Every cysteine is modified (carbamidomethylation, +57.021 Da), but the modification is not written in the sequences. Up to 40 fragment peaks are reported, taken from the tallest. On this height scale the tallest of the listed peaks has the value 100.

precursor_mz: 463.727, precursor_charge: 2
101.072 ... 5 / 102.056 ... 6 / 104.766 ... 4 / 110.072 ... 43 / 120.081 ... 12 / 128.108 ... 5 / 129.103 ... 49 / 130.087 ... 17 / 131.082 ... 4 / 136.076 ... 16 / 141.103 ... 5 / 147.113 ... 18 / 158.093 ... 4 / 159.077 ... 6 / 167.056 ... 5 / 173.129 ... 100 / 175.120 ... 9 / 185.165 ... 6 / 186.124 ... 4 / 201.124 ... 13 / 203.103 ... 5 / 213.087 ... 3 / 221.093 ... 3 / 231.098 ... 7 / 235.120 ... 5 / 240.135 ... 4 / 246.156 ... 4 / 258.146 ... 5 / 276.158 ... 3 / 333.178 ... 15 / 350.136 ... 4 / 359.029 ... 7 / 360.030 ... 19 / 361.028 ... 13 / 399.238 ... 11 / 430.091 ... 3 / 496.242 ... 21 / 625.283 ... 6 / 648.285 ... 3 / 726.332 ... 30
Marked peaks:
| m/z | ion |
|---|---|
| 147.113 | y1 |
| 276.158 | y2 |
| 333.178 | y3 |
| 496.242 | y4 |
| 625.283 | y5 |
| 726.332 | y6 |
| 201.124 | b2 |
| 129.103 | y1-H2O |
| 130.087 | y1-NH3 |
| 258.146 | y2-H2O |
| 173.129 | a2 |
| 203.103 | internal TE-CO |
| 213.087 | internal TE-H2O |
| 221.093 | internal YG |
| 231.098 | internal TE |
| 350.136 | internal EYG |
| 102.056 | immonium E |
| 136.076 | immonium Y |
Proposed sequence: SLTEYGEK - 99%
Modifications: none | Formula: C40H63N9O16 | Share of listed intensity explained: 64% | Bonds covered: 6 of 7 | Protein match: Chaperone protein DnaK (dnaK, Q7WGI4) | Position in protein: 550-557 | Order taken from the database: S1-L2

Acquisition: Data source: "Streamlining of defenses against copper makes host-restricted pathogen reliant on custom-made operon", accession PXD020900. The sample derives from Bordetella bronchiseptica. Sample conditions: material: cells; medium: Stainer-Scholte medium. The digest was prepared with trypsin. The mass spectrometer used for acquisition was Q Exactive.